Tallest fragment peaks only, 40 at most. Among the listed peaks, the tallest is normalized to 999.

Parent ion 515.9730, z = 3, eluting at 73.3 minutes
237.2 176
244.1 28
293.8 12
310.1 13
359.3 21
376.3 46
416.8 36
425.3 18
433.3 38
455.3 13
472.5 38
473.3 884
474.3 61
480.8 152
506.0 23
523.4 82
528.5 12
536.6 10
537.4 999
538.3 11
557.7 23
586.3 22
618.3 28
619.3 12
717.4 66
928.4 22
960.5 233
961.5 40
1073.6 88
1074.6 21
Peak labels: 376.3 y1, 473.3 y2, 237.2 y2++, 586.3 y3, 618.3 b3, 717.4 b4, 416.8 b5++, 960.5 b6, 480.8 b6++, 1073.6 b7, 537.4 b7++, 474.3 y2 M+1, 619.3 b3 M+1, 961.5 b6 M+1
Call: (tmt)-PQYVDQIPK(tmt)
Probability correct: 90%
Lower-ranked matches: (tmt)-NELQQTINK(tmt) (prob. 5%)
The fragments do not clearly separate these candidates.
Modifications: a TMT 6/10/11-plex tag on the N-terminus and a TMT 6/10/11-plex tag on K9
Calculated mass: 1544.8968 Da
Mass error: +0.2 ppm
Intensity explained: 88%
Bonds covered: 6 of 8
Precursor neutral mass: 1544.897 Da
Residues whose order the peaks leave open: P1-Y3

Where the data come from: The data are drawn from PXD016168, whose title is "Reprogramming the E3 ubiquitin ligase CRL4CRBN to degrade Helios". The sample was obtained from Homo sapiens. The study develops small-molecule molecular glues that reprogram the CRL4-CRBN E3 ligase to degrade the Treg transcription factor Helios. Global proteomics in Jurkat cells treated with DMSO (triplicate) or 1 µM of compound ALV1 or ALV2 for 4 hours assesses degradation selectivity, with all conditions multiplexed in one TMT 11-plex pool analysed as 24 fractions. Sample details: run type: fraction series; strain: Jurkat; material: cells; health: T-cell acute lymphoblastic leukemia cell line; time: 4 hours; tmt channels: vehicle (DMSO) x3, ALV1 1 µM, ALV2 1 µM; fraction: 3. Enzyme: trypsin. Recorded with CID fragmentation (instrument: Orbitrap Fusion Lumos). Low-resolution MS/MS; allow 0.5 m/z on fragment masses.